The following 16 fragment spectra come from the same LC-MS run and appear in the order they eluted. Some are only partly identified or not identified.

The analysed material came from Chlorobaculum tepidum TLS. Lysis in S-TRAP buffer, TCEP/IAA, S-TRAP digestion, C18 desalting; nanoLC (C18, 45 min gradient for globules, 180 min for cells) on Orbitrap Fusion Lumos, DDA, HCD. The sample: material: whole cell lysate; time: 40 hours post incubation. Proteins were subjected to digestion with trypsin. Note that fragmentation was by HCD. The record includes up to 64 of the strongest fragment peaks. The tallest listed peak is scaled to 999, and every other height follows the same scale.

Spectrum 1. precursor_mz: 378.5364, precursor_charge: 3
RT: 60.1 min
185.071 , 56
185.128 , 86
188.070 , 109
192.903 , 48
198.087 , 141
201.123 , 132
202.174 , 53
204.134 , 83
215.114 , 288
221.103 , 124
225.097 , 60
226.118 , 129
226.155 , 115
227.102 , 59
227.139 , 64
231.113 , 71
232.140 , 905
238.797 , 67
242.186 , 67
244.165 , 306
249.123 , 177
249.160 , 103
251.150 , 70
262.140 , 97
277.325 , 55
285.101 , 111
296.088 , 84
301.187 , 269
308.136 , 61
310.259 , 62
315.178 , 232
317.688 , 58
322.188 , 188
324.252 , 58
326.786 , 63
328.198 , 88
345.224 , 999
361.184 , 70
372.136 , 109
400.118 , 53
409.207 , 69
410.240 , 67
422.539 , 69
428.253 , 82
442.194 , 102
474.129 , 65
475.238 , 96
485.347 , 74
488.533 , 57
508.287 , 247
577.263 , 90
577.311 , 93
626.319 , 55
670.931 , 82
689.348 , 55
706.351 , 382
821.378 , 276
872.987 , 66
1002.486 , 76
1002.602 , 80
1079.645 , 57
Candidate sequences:
1) ALKDES[-18.0106]YLGR, moderate
2) ALKDE[-18.0106]SYLGR, very low
Fragment assignments (best match):
b2	185.128
y2-NH3	215.114
y2	232.140
internal LK	242.186
y3-NH3	328.198
y3	345.224
b4-H2O	410.240
b4	428.253
internal KDES[-18.0106]	442.194
y8++	475.238
y4	508.287
y5	577.311
b6	626.319
y6	706.351
y7	821.378

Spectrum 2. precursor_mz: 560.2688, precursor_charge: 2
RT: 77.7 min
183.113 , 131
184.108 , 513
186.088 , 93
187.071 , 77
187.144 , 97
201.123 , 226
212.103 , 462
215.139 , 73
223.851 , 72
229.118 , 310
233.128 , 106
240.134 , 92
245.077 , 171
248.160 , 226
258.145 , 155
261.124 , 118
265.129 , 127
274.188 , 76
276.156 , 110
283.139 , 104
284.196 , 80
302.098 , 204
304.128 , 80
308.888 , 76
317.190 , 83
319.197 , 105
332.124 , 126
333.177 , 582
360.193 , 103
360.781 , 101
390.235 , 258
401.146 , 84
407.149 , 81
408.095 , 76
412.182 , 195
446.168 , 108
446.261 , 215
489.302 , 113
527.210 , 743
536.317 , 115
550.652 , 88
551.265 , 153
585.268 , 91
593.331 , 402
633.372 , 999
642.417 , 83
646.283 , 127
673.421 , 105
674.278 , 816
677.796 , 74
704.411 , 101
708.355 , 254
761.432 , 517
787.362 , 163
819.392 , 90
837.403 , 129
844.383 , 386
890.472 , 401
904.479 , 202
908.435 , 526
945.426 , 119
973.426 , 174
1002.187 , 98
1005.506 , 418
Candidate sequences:
1) QT[-18.0106]AEDFLGEK, high
Fragment assignments:
a2	184.108
internal GE	187.071
b2	212.103
internal ED	245.077
y2-H2O	258.145
b3-H2O	265.129
y2	276.156
b3	283.139
y3	333.177
b4	412.182
y4	446.261
b5	527.210
p-H2O++	551.265
y5	593.331
a6	646.283
b6	674.278
y6	708.355
b7	787.362
y7-H2O	819.392
y7	837.403
b8	844.383
y8	908.435
a9	945.426
b9	973.426

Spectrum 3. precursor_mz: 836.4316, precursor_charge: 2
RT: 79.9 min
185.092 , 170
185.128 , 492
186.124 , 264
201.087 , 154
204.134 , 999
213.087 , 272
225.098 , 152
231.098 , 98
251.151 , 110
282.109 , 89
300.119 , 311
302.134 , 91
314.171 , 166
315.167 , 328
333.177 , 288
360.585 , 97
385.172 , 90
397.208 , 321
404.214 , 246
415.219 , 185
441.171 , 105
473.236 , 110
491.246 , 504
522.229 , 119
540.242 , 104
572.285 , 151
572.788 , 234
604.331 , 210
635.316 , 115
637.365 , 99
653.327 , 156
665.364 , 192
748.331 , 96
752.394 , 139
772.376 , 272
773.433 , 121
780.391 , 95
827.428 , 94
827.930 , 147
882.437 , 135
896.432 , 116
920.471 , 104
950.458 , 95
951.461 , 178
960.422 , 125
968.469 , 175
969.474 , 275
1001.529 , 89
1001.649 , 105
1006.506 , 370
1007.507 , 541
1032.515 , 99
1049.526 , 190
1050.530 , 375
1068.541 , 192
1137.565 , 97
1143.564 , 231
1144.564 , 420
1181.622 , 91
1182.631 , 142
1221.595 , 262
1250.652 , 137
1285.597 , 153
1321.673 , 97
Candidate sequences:
1) LAETLHSESVISAEGK at M+1, very high
Fragment assignments:
b2	185.128
y2-H2O	186.124
internal AE	201.087
y2	204.134
internal ET-H2O	213.087
internal HS	225.098
internal ET	231.098
internal LH	251.151
internal AET	302.134
b3	314.171
y3-H2O	315.167
y3	333.177
b4-H2O	397.208
y4	404.214
b4	415.219
internal HSES	441.171
y5-H2O	473.236
y5	491.246
y11++	572.285
y11++ isotope	572.788
y6	604.331
a6	637.365
b6	665.364
b7	752.394
p-NH3++	827.428
p-NH3++ isotope	827.930
b9-H2O	950.458
b9-H2O isotope	951.461
b9	968.469
b9 isotope	969.474
y10	1006.506
y10 isotope	1007.507
b10-H2O	1049.526
b10-H2O isotope	1050.530
y11	1143.564
y11 isotope	1144.564

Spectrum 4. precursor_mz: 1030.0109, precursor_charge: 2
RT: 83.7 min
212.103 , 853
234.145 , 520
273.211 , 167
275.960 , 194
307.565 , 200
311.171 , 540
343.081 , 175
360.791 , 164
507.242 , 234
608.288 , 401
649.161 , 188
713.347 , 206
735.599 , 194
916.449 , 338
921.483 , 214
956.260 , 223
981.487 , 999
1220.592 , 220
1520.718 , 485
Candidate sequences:
1) INPNVTAETHPYITTGDSK at M+1, high
Fragment assignments:
internal NP	212.103
y2	234.145
internal PNV	311.171
y5	507.242
y6	608.288
y9	981.487
y14	1520.718

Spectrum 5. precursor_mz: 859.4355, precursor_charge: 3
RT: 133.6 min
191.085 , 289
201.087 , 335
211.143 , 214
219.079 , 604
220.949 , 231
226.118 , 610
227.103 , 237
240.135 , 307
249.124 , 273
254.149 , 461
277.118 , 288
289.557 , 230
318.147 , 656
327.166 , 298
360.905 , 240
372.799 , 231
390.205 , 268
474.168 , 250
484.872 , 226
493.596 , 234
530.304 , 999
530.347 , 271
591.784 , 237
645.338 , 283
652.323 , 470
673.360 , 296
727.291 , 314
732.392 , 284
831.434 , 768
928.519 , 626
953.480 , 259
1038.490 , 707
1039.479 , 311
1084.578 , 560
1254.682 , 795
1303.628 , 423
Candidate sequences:
1) M[+15.9949]AVIELVDYAEAPSAAPVVSKQDR at M+1, moderate
Fragment assignments:
a2	191.085
b2	219.079
internal AAP	240.135
b3-CH4SO	254.149
b3	318.147
internal APSA	327.166
b6	673.360
y6	732.392
y8	928.519
y12	1254.682
b12-H2O	1303.628

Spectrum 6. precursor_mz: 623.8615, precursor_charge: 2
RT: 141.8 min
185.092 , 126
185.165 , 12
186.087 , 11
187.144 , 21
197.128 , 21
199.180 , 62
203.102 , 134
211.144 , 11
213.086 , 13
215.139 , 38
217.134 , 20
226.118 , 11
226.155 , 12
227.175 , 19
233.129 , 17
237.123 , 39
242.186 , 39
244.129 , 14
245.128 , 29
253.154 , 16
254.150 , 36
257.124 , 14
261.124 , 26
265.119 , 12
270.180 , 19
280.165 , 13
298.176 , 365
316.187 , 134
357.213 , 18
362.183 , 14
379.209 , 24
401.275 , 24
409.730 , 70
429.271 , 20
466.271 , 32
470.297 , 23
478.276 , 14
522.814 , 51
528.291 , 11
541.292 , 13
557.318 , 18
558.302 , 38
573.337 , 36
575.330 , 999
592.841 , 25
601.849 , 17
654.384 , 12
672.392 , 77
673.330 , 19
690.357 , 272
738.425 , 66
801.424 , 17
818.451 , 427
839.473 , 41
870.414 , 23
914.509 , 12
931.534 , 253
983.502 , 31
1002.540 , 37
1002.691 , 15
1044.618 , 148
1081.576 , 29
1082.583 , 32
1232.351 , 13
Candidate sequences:
1) TTLIKDPVGFR, very high
Fragment assignments:
b2-H2O	185.092
internal TL-CO	187.144
internal PV	197.128
internal LI-CO	199.180
b2	203.102
internal DP	213.086
internal TL	215.139
internal LI	227.175
internal IK	242.186
internal KD	244.129
internal PVG	254.150
b5-H2O++	270.180
b3-H2O	298.176
b3	316.187
internal IKD	357.213
y3-NH3	362.183
y3	379.209
a4	401.275
y7++	409.730
b4	429.271
y8++	466.271
internal LIKD	470.297
y4	478.276
y9++	522.814
b10-NH3++	528.291
y5-NH3	558.302
y10++	573.337
y5	575.330
b6-H2O	654.384
b6	672.392
y6-NH3	673.330
y6	690.357
y7-NH3	801.424
y7	818.451
y8-NH3	914.509
y8	931.534
y9	1044.618

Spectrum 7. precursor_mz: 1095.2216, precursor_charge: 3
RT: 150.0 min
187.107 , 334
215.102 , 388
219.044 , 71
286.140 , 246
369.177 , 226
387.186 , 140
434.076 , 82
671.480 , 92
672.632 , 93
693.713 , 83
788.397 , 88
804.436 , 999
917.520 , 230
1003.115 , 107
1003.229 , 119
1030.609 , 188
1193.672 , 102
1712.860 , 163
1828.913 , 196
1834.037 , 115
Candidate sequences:
1) DVATLGDAGEVVTVKN[+0.9840]GYANNYLIPQGYAIR at M+1, moderate
2) DVATLGDAGEVVTVKNGYAN[+0.9840]NYLIPQGYAIR at M+1, very low
3) DVATLGDAGEVVTVKNGYANN[+0.9840]YLIPQGYAIR at M+1, very low
Fragment assignments (best match):
a2	187.107
b2	215.102
b3	286.140
b4-H2O	369.177
b4	387.186
y7	804.436
y8	917.520
y9	1030.609
y10	1193.672
y15	1712.860

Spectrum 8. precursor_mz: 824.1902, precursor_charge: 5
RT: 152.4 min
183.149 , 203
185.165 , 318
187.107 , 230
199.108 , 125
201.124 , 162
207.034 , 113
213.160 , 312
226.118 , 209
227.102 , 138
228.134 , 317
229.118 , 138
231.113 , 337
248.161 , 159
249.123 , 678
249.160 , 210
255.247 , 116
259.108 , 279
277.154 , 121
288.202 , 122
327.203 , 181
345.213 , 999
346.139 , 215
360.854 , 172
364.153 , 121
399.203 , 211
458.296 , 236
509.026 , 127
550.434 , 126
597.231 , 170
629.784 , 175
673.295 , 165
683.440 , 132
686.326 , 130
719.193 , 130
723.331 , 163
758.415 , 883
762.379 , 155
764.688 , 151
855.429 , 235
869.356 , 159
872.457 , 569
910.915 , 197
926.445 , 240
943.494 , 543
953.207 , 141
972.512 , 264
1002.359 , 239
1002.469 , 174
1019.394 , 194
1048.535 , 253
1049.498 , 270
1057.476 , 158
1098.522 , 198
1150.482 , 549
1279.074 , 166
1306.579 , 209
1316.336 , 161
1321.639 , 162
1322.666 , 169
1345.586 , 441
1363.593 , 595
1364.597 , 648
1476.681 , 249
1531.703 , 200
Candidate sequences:
1) EFSVSSNMWRPEELDIVYLGHQESDSHANPTEQKR at M+1, low
Fragment assignments:
a2	249.123
b2-H2O	259.108
b3-H2O	346.139
y9+++	360.854
b3	364.153
y6	758.415
y7-NH3	855.429
y7	872.457
y16++	910.915
y8	943.494
y19++	1098.522

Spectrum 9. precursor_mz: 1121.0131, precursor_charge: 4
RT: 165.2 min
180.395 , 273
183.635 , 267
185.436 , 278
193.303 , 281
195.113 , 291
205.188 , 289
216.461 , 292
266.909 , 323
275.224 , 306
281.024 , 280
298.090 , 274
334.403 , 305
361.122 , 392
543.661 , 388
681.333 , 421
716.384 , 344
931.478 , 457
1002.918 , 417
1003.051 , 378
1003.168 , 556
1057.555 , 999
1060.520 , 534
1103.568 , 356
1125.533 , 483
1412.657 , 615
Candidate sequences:
1) DSTM[+15.9949]VEIALQYN[+0.9840]DSYQENIFSYVNNINTHEGGTHVTGFR, very low
2) DSTM[+15.9949]VEIALQYNDSYQEN[+0.9840]IFSYVNNINTHEGGTHVTGFR, very low
3) DSTM[+15.9949]VEIALQYNDSYQENIFSYVNNINTHEGGTHVTGFR at M+1, very low
4) DSTM[+15.9949]VEIALQ[+0.9840]YNDSYQENIFSYVNNINTHEGGTHVTGFR, very low
Fragment assignments (best match):
y6	716.384
y9	931.478
y10	1060.520
y20++	1125.533
y13	1412.657

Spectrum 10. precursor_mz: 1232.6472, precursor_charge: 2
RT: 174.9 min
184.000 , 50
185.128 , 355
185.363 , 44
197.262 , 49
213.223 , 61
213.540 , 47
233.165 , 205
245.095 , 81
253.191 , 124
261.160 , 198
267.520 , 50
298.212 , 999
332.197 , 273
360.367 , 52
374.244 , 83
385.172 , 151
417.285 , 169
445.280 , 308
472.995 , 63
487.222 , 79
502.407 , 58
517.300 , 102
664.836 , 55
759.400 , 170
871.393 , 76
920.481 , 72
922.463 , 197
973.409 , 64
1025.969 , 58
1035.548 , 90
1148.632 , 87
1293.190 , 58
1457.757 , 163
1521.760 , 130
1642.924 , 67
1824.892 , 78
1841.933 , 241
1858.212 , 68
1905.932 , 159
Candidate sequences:
1) ALLFIPSEAPM[+15.9949]ELLYNQGALEK at M+1, high
Fragment assignments:
b2	185.128
internal LF-CO	233.165
internal PM[+15.9949]	245.095
internal LF	261.160
b3	298.212
internal LLF	374.244
internal PSEA	385.172
a4	417.285
b4	445.280
internal PM[+15.9949]EL	487.222
y5	517.300
y7	759.400
y8	922.463
y9	1035.548
y10	1148.632
y13-CH4SO	1457.757
y13	1521.760
y17-CH4SO	1841.933
y17	1905.932

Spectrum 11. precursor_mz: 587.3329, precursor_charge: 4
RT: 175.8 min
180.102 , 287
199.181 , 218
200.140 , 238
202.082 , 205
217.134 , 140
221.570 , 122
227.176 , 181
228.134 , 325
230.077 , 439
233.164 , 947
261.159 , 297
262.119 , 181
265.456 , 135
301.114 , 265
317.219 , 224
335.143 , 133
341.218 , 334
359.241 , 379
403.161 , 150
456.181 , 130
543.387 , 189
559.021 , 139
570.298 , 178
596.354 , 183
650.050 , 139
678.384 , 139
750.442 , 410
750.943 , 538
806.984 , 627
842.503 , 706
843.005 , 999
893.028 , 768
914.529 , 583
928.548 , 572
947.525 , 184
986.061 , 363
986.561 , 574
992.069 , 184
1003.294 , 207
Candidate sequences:
1) LFNDATALLDRIDSEKLLGIK at M+1, high
Fragment assignments:
a2	233.164
b2	261.159
internal NDA	301.114
y3	317.219
y5	543.387
y13++	750.442
y13++ isotope	750.943
y14++	806.984
y15++	842.503
y15++ isotope	843.005
y16++	893.028
y17++	928.548
y18++	986.061
y18++ isotope	986.561

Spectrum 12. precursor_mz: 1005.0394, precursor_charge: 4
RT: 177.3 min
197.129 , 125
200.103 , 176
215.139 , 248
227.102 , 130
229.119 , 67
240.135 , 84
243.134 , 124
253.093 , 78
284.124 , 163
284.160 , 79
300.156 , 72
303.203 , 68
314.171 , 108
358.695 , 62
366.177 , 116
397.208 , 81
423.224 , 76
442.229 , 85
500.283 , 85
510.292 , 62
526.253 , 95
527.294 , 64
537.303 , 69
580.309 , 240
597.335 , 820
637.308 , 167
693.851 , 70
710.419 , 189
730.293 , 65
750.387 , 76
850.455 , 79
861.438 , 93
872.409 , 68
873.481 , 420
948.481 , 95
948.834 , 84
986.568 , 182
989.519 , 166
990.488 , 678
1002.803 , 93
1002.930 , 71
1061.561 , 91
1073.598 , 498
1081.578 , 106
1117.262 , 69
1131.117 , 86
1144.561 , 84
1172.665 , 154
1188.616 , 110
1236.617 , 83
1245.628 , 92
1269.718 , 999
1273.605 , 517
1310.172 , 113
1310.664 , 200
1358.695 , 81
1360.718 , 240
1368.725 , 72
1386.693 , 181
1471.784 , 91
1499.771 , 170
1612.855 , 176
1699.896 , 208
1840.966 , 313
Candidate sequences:
1) AEYIRDIEPGEILLIDHLAVDNEKPVSLYLPPVER at M+1, high
Fragment assignments:
internal PV	197.129
internal IE-CO	215.139
internal EP	227.102
internal DI	229.119
internal IE	243.134
internal DH	253.093
internal EPG	284.124
internal PVS	284.160
internal GEI	300.156
internal IDH	366.177
internal IEPG	397.208
internal PPVE	423.224
y4	500.283
internal PGEIL	510.292
y9++	537.303
y5-NH3	580.309
y5	597.335
b11++	637.308
b12++	693.851
y6	710.419
b13++	750.387
b7	861.438
y7	873.481
b25+++	948.834
y8	986.568
b17++	989.519
b8	990.488
y9	1073.598
b19++	1081.578
b20++	1131.117
b10	1144.561
y10	1172.665
b21++	1188.616
y11	1269.718
b11	1273.605
b23++	1310.172
b23++ isotope	1310.664
a12	1358.695
b12	1386.693
a13	1471.784
b13	1499.771
b14	1612.855
b16	1840.966

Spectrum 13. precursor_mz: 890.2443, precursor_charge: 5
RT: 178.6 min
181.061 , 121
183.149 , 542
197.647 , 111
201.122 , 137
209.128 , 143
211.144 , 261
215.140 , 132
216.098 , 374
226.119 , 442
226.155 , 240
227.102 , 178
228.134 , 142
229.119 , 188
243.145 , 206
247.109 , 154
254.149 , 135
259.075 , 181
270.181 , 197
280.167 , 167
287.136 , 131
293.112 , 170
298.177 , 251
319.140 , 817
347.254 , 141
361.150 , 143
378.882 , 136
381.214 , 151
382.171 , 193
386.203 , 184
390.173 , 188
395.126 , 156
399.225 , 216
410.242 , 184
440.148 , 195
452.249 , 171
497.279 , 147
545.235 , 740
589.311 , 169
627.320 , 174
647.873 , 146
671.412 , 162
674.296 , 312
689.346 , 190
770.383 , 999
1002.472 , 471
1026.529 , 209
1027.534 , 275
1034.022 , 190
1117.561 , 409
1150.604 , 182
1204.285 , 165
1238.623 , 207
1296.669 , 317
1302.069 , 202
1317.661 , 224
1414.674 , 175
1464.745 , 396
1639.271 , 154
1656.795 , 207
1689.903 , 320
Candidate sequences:
1) LGVEMPISQAVYEM[+15.9949]LYENKPAPQAILELMERDPKPEHY at M+2, high
Fragment assignments:
b3	270.181
internal PIS-H2O	280.167
internal SQA	287.136
internal PIS	298.177
y2	319.140
b4-H2O	381.214
internal SQAV	386.203
b4	399.225
internal PQAI	410.242
internal YEM[+15.9949]	440.148
internal PKPE	452.249
internal RDPK	497.279
y4	545.235
internal PKPEH	589.311
b6	627.320
y17+++	689.346
y6	770.383
b10	1026.529
b10 isotope	1027.534
y19++	1117.561
y21++	1238.623
y11	1414.674
y13	1656.795

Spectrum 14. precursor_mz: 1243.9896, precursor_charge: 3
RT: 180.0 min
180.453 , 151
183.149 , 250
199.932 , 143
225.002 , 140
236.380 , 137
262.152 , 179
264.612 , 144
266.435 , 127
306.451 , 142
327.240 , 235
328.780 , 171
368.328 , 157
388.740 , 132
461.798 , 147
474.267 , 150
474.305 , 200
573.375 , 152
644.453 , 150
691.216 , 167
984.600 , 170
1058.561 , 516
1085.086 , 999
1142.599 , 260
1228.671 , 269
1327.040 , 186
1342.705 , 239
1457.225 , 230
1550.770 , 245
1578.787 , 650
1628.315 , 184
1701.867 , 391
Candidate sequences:
1) KVVFVGSVNDITADDLRTEAEQLGIPVGGFLPESR at M+1, high
Fragment assignments:
y2	262.152
b3	327.240
b4	474.305
b5	573.375
y10	1058.561
y20++	1085.086
y21++	1142.599
y12	1228.671
y25++	1342.705
y27++	1457.225
y30++	1578.787
y31++	1628.315
y32++	1701.867

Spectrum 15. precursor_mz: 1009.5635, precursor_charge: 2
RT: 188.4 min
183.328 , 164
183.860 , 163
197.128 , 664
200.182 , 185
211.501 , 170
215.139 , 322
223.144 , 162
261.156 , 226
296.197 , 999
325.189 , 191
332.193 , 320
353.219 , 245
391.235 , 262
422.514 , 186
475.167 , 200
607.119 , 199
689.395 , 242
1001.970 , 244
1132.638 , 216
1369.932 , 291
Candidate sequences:
1) ITVLGAGSWGTTLAMLLANK at M+1, high
Fragment assignments:
b2-H2O	197.128
b2	215.139
y2	261.156
b3-H2O	296.197
y3	332.193
y6	689.395
y11	1132.638

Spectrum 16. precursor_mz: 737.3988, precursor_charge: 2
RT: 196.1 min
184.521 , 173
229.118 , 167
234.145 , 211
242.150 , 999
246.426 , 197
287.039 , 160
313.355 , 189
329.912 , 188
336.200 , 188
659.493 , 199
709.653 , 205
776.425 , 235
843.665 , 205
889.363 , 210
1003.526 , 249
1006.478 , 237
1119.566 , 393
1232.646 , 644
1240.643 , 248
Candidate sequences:
1) LQILDDGRLTDSK, high
Fragment assignments:
internal LD	229.118
y2	234.145
b2	242.150
y7	776.425
y9	1006.478
y10	1119.566
y11	1232.646
b11	1240.643